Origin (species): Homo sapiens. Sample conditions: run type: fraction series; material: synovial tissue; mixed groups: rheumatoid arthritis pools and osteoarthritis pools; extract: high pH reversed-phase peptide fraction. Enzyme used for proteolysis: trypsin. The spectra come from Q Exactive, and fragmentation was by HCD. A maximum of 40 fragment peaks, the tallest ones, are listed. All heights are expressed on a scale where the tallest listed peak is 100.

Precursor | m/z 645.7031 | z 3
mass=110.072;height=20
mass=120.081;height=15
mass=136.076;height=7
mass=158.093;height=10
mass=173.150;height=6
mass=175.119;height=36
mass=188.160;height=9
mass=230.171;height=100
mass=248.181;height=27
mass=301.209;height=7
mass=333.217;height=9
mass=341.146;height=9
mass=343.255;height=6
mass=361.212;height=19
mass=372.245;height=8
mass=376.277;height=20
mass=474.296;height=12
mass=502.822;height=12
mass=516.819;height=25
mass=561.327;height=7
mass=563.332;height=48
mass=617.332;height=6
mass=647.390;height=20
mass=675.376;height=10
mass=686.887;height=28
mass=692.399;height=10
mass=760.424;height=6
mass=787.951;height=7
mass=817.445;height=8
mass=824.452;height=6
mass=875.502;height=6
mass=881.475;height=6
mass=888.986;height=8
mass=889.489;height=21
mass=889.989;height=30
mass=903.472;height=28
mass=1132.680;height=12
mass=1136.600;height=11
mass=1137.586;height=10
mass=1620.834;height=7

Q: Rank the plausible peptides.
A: [+229.1629]-MLSNK[+229.1629]PQDFQIR
Probability: 99%

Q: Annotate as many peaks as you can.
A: 230.171 = intact tag, 563.332 = y4, 175.119 = y1, 903.472 = y7, 686.887 = b8++, 516.819 = b5++, 361.212 = b1, 120.081 = imm(F), 474.296 = b2, 158.093 = y1-NH3, 675.376 = b4, 341.146 = PQD internal, 333.217 = a1, 561.327 = b3, 787.951 = y11++, 824.452 = b10++, 760.424 = b9++

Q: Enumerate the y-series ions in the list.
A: y1, y4, y7 and y11.

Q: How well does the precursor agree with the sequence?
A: Theoretical m/z = 645.7011, thus error = +3.2 ppm.

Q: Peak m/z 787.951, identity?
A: m/z 787.951 represents y11++, namely the last 11 residues (LSNKPQDFQIR), charge 2+.

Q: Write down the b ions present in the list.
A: b1, b2, b3, b4, b5, b8, b9 and b10.